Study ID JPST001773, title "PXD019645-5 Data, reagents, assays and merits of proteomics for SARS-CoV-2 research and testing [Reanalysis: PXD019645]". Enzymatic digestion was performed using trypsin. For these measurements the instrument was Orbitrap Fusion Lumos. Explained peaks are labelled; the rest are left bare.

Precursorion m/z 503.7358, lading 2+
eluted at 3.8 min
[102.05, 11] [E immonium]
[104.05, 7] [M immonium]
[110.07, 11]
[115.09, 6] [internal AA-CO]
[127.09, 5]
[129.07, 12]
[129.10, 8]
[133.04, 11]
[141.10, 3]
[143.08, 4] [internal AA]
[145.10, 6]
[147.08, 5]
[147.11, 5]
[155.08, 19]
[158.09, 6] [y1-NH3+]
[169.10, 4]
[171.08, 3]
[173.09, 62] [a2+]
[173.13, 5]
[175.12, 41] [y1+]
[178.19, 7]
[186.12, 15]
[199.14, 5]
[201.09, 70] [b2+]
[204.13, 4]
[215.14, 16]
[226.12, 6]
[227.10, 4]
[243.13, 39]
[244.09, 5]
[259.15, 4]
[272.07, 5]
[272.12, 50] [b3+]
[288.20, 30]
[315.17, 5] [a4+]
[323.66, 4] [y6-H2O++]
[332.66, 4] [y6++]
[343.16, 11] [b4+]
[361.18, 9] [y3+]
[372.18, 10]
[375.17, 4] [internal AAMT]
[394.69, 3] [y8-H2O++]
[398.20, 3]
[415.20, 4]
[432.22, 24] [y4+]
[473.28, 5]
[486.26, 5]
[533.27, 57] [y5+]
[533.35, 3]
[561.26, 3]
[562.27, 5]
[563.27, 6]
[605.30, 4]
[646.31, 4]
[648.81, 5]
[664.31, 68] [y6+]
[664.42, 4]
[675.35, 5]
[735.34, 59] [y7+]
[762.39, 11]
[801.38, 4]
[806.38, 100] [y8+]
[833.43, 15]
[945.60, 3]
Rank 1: AEAAMTAADR
Match confidence: 0.99
Mods: none
Chemical formula: C39H67N13O16S
Monoisotopic mass: 1005.4549 Da
Residues whose order the peaks leave open: A1-E2, A8-D9